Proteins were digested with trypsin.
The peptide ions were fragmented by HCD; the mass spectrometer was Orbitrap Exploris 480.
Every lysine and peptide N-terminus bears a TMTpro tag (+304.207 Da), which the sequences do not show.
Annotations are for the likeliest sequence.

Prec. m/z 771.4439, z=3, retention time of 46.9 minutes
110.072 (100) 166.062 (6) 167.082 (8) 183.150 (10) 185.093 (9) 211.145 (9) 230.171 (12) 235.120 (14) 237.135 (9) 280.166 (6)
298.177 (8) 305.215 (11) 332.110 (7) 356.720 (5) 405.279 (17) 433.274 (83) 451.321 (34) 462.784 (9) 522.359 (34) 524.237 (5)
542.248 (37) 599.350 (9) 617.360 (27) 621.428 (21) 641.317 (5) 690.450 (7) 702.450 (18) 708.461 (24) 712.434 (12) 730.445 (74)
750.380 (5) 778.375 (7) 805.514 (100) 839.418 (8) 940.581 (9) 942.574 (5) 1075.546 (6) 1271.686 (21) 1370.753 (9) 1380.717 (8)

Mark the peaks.
* 110.072 = immonium H
* 167.082 = PS-H2O internal
* 183.150 = LP-CO internal
* 185.093 = PS internal
* 211.145 = LP internal
* 235.120 = HP internal
* 237.135 = VH internal
* 280.166 = PSL-H2O internal
* 298.177 = PSL internal
* 305.215 = intact tag
* 332.110 = SED internal
* 405.279 = a1+
* 433.274 = b1+
* 451.321 = y1+
* 462.784 = y6-H2O++
* 522.359 = y2+
* 542.248 = PLSED internal
* 599.350 = b3-H2O+
* 617.360 = b3+
* 621.428 = y3+
* 641.317 = PLSEDV internal
* 690.450 = y4-H2O+
* 702.450 = a4+
* 708.461 = y4+
* 712.434 = b4-H2O+
* 730.445 = b4+
* 805.514 = y5+
* 940.581 = b6+
* 942.574 = y6+
* 1271.686 = b9+
* 1370.753 = b10+

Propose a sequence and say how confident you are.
{"QPSLPLSEDVHPSVAK": "99%"}

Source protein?
BAG family molecular chaperone regulator 5 (Bag5, Q8CI32), residues 170 to 185.

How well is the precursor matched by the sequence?
Theoretical m/z = 771.4417, thus error = +2.8 ppm.

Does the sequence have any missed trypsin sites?
No site was missed.